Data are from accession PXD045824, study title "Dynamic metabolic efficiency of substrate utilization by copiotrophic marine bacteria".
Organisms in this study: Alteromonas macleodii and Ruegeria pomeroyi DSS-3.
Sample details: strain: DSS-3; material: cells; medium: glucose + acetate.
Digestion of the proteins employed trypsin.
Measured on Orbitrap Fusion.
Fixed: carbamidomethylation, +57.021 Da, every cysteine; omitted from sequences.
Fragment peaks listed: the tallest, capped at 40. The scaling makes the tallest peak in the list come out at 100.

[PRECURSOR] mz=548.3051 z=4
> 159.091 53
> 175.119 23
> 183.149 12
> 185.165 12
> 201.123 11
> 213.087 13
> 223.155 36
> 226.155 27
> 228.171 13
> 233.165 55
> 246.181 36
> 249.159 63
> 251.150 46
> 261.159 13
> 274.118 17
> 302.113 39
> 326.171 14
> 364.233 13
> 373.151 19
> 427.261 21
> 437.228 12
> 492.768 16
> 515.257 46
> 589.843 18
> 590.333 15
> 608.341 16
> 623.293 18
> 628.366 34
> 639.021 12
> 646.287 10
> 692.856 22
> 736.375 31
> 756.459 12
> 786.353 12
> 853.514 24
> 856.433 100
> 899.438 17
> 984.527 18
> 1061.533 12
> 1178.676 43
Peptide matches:
#1 LYGEWLHIPDLPKGPVEVK - high, 90%
PTMs: none; Molecular formula: C105H160N24O27; Monoisotopic mass: 2189.1885 Da; Intensity explained: 40%; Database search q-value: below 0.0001; Source protein: DUF4399 domain-containing protein (SPO2877, Q5LPH1); Residues: 119-137; Taxon: Ruegeria pomeroyi; Neutral mass: 2189.191 Da
Identified fragments:
ion	m/z
y2	246.181
y6	628.366
y7	756.459
y8	853.514
y8++	427.261
y11	1178.676
y11++	589.843
b7	899.438
y2-H2O	228.171
a2	249.159
internal IPD	326.171
internal LHI	364.233
internal GEW	373.151
internal WLH	437.228
internal PDLPKG	608.341
immonium W	159.091